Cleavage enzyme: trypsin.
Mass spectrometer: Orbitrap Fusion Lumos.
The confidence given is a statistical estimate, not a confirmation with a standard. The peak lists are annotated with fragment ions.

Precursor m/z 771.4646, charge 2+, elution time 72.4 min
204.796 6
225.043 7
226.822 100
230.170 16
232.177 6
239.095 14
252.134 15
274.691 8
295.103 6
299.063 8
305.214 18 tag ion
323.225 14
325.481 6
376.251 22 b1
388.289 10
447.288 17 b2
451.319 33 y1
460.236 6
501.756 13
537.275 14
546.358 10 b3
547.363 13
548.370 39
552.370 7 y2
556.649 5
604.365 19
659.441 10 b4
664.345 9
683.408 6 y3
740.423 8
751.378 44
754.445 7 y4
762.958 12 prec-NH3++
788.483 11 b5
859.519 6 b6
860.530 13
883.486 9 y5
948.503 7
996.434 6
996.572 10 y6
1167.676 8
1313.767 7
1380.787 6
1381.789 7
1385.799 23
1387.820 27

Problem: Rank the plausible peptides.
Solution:
* [+304.2071]-AAVIEAMTK[+304.2071] 0.99

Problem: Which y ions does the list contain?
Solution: y1, y2, y3, y4, y5 and y6.

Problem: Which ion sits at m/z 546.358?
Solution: The peak at m/z 546.358 is the ion b3, which here means the first 3 residues (AAV), charge 1+.

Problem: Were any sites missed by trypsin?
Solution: None present.

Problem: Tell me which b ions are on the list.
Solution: b1, b2, b3, b4, b5 and b6.